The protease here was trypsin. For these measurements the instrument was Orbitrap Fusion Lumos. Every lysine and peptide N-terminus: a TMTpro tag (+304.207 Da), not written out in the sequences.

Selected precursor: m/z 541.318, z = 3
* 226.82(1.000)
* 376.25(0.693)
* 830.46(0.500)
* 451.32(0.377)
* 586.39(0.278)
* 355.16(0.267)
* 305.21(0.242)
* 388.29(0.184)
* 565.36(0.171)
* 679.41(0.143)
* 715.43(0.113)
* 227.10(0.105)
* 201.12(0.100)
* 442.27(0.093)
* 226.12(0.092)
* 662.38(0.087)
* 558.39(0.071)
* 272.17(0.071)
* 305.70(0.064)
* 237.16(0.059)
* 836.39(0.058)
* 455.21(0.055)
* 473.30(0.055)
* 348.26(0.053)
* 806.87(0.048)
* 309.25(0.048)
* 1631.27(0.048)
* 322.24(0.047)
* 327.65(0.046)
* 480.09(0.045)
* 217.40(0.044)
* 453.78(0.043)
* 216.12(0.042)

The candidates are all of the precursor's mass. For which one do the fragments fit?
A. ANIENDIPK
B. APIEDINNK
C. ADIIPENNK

Pick B, APIEDINNK. Number of matched b and y ions: 2 for A, 8 for B and 4 for C.

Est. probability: 99%
Annotated peaks: {"451.32": "y1", "565.36": "y2", "679.41": "y3", "376.25": "b1", "473.30": "b2", "586.39": "b3", "715.43": "b4", "830.46": "b5", "662.38": "y3-NH3", "348.26": "a1", "558.39": "a3", "455.21": "internal PIED", "305.21": "cleaved tag"}